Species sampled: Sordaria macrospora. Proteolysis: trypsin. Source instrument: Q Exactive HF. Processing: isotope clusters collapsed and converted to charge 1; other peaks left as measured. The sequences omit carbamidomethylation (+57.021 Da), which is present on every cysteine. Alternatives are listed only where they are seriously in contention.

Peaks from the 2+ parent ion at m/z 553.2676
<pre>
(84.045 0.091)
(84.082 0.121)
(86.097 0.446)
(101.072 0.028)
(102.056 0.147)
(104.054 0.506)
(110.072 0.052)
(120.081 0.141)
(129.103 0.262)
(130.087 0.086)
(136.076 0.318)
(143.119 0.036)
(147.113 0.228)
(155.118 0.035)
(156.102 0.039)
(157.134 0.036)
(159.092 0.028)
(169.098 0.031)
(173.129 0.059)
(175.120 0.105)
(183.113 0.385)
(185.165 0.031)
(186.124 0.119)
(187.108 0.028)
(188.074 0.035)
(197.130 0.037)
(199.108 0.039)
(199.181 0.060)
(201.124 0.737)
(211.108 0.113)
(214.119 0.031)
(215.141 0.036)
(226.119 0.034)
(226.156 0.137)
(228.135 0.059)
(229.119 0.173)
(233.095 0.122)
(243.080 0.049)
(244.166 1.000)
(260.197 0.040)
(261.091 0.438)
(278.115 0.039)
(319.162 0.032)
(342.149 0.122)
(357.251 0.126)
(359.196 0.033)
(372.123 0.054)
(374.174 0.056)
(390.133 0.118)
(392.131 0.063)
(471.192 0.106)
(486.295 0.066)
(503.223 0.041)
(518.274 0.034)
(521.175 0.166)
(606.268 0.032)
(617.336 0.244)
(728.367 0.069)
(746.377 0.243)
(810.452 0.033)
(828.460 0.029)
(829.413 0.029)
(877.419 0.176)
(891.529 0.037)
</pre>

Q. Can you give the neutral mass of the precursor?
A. Subtract 1.00728 from the m/z and multiply the result by 2: 1104.521 Da.

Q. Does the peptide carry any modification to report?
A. No modification to report.

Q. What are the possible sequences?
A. EVMEMEIPK - 0.99

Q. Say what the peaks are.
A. 147.11 = y1 +K, 244.17 = y2 +P, 357.25 = y3 +I, 486.30 = y4 +E, 617.34 = y5 +M, 746.38 = y6 +E, 877.42 = y7 +M, 229.12 = b2 +EV, 129.10 = y1-H2O, 130.09 = y1-NH3, 226.16 = y2-H2O, 728.37 = y6-H2O, 211.11 = b2-H2O, 342.15 = b3-H2O, 471.19 = b4-H2O, 102.06 = a1, 201.12 = a2, 233.10 = int(ME-CO), 243.08 = int(ME-H2O), 261.09 = int(ME), 372.12 = int(EME-H2O), 374.17 = int(MEI), 390.13 = int(EME), 392.13 = int(MEM), 521.18 = int(MEME), 84.05 = E-H2O immonium, 84.08 = K-NH3 immonium, 86.10 = L/I immonium, 104.05 = M immonium

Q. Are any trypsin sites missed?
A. No, none.

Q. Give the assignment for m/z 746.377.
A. At m/z 746.377: y6, corresponding to the last 6 residues (EMEIPK), charge 1+.

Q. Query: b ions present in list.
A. b2.